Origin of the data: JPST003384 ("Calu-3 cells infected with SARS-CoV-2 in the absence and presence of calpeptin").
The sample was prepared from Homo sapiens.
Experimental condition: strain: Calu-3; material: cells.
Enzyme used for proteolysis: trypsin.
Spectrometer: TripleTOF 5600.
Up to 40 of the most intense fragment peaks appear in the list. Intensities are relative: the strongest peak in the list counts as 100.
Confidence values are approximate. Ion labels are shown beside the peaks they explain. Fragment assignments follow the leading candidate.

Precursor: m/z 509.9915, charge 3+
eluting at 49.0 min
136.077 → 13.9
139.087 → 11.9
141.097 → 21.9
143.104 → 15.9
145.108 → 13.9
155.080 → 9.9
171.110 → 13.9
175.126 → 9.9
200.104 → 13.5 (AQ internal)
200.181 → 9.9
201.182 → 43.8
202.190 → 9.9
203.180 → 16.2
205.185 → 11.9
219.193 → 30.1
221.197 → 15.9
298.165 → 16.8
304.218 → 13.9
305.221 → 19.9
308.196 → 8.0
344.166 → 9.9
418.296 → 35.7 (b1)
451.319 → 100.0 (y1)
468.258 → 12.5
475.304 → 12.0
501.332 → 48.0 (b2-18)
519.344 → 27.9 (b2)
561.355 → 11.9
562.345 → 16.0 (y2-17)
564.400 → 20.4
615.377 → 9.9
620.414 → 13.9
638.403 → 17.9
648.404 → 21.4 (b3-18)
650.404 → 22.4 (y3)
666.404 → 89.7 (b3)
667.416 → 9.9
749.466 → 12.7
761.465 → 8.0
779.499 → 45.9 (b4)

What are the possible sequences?
1) (itraq8)-LTFLVAQK(itraq8): 90%